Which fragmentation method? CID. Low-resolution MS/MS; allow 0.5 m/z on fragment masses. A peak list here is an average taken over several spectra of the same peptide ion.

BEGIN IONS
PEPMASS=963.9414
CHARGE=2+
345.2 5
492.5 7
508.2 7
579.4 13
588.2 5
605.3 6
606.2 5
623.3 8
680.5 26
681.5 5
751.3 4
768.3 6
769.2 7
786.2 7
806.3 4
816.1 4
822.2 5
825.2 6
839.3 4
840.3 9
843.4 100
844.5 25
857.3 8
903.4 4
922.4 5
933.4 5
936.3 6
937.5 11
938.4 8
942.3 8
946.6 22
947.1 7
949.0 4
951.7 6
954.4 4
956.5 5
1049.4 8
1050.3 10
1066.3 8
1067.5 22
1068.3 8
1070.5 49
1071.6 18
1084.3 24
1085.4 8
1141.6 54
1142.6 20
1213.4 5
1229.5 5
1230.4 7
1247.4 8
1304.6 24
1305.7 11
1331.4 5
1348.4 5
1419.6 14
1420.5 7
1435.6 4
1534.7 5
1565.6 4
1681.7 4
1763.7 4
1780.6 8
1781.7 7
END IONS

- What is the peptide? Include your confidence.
  YDNDDYANIYTSFVVK (very high, 99%)

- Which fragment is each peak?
  345.2	y3
508.2	b4
579.4	y5
680.5	y6
681.5	y6 isotope
769.2	b6-17
786.2	b6
839.3	b7-18
840.3	b7-17
843.4	y7
844.5	y7 isotope
857.3	b7
956.5	y8
1066.3	b9-18
1070.5	y9
1071.6	y9 isotope
1084.3	b9
1085.4	b9 isotope
1141.6	y10
1142.6	y10 isotope
1229.5	b10-18
1230.4	b10-17
1247.4	b10
1304.6	y11
1305.7	y11 isotope
1331.4	b11-17
1348.4	b11
1419.6	y12
1420.5	y12 isotope
1435.6	b12
1534.7	y13
1565.6	b13-17
1681.7	b14
1780.6	b15
1781.7	b15 isotope

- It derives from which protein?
  Threonine dehydratase, mitochondrial (SPBC1677.03c, O94634), residues 457 to 472.

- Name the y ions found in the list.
  y3, y5, y6, y7, y8, y9, y10, y11, y12 and y13.

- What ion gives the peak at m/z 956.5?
  That's y8 at m/z 956.5, in other words the last 8 residues (IYTSFVVK), charge 1+.